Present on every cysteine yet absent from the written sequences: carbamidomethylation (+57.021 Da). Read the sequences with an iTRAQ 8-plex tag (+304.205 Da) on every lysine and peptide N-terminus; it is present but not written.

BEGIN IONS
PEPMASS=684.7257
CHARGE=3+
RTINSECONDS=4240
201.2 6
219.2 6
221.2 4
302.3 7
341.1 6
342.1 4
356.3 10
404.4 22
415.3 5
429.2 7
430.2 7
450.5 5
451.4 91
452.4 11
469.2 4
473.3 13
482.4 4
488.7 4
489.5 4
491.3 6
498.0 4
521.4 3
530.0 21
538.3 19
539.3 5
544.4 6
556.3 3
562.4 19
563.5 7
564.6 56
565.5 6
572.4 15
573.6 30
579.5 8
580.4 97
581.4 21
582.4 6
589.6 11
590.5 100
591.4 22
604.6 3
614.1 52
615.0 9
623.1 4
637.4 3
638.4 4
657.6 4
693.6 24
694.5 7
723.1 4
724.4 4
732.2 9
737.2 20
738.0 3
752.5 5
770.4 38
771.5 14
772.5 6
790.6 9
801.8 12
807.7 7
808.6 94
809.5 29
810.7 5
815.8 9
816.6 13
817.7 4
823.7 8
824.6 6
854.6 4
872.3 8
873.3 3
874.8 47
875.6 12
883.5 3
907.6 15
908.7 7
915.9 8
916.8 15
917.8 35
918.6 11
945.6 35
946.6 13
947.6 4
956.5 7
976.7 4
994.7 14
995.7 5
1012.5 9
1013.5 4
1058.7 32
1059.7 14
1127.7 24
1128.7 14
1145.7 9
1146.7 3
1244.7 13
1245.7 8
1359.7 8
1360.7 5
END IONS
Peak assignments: 451.4 [y1] | 580.4 [y2] | 693.6 [y3] | 808.6 [y4] | 907.6 [y5] | 994.7 [y6] | 498.0 [y6++] | 732.2 [y10++] | 404.4 [b1] | 491.3 [b2] | 590.5 [b3] | 816.6 [b5] | 945.6 [b6] | 1058.7 [b7] | 530.0 [b7++] | 1145.7 [b8] | 573.6 [b8++] | 1244.7 [b9] | 623.1 [b9++] | 1359.7 [b10] | 737.2 [b11++] | 801.8 [b12++] | 790.6 [y4-H2O] | 976.7 [y6-H2O] | 572.4 [b3-H2O] | 564.6 [b8-H2O++] | 614.1 [b9-H2O++] | 473.3 [b6++ or b2-H2O] | 562.4 [y2-H2O or a3] | 452.4 [y1 M+1] | 581.4 [y2 M+1] | 591.4 [b3 M+1] | 694.5 [y3 M+1] | 809.5 [y4 M+1] | 817.7 [b5 M+1] | 908.7 [y5 M+1] | 946.6 [b6 M+1] | 995.7 [y6 M+1] | 1059.7 [b7 M+1] | 1146.7 [b8 M+1] | 1245.7 [b9 M+1] | 1360.7 [b10 M+1]
Call: VSVPEEISVDLEK (confident)
Precursor mass error: -2.9 ppm
Matched intensity: 67%
Backbone bonds with an ion: 11 of 12
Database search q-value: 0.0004
Measured neutral mass: 2051.155 Da

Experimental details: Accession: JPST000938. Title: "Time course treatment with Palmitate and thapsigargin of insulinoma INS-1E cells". Sample from Rattus rattus. Recorded for this sample: material: INS-1E insulinoma cells; strain: INS-1E. Protein digestion was performed with trypsin. These are CID spectra acquired on LTQ Orbitrap Velos. Expect fragment mass errors of up to 0.5 m/z.